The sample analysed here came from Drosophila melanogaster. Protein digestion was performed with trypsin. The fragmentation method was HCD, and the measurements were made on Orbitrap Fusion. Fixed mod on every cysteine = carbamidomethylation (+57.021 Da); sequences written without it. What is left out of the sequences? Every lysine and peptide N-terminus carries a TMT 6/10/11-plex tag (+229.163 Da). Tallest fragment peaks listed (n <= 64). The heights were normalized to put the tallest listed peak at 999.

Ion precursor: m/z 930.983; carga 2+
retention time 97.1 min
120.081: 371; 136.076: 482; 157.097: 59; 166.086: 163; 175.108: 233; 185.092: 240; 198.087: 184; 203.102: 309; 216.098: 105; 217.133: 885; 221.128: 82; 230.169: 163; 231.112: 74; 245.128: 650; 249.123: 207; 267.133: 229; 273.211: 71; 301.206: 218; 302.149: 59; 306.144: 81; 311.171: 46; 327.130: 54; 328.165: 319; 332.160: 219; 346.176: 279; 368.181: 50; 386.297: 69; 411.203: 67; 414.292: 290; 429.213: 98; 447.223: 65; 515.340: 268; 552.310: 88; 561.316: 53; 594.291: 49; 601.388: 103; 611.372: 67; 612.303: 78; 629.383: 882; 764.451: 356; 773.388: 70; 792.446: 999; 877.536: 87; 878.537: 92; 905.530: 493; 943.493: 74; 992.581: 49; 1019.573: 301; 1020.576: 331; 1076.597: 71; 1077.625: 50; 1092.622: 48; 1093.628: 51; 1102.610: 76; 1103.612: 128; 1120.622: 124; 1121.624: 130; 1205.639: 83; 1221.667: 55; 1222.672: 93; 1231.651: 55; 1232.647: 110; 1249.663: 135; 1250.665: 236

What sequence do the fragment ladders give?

The neutral mass is 1859.951 Da for the 2+ precursor at m/z 930.983.

y series, C-terminal residue first, counted from water plus a proton (19.018):
y1 166.086: +147.068 = F
y2 267.133: +101.047 = T
y3 368.181: +101.048 = T
y5 612.303: +244.122 = a gap that could be F + P, or L/I + M
Spacing between the final y ion and MH+: 1248.66 = an unresolved gap

The b-ion series, read from the N-terminus, with a start of 1.007 (one proton):
b1 301.206: +300.199 = A with the terminal +229.16
b2 414.292: +113.086 = L/I
b3 515.340: +101.048 = T
b4 629.383: +114.043 = N
b5 792.446: +163.063 = Y
b6 905.530: +113.084 = L/I
b7 1019.573: +114.043 = N
b8 1120.622: +101.049 = T
b9 1249.663: +129.041 = E

The steps fix ALTNYLNTE{244.122}TTF, where a mass stands for residues that they leave open. L = Leu or Ile.

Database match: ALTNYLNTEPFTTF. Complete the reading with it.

PF weighs 244.121, for the gap of 244.122.
Its calculated mass is 1859.951 Da, and the precursor gives 1859.951.

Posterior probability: 99%
Ion assignments:
mz,ion
120.081,imm F
136.076,imm Y
166.086,y1
175.108,TT-28 internal
185.092,TT-18 internal
198.087,TN-18 internal
203.102,TT internal
216.098,TN internal
217.133,PF-28 internal
230.169,cleaved tag
245.128,PF internal
249.123,y2-18
267.133,y2
273.211,a1
301.206,b1
328.165,PFT-18 internal
346.176,PFT internal
368.181,y3
386.297,a2
414.292,b2
447.223,PFTT internal
515.340,b3
594.291,y5-18
601.388,a4
611.372,b4-18
612.303,y5
629.383,b4
764.451,a5
792.446,b5
877.536,a6
878.537,a6 M+1
905.530,b6
1019.573,b7
1020.576,b7 M+1
1092.622,a8
1093.628,a8 M+1
1102.610,b8-18
1120.622,b8
1121.624,b8 M+1
1221.667,a9
1231.651,b9-18
1232.647,b9-17
1249.663,b9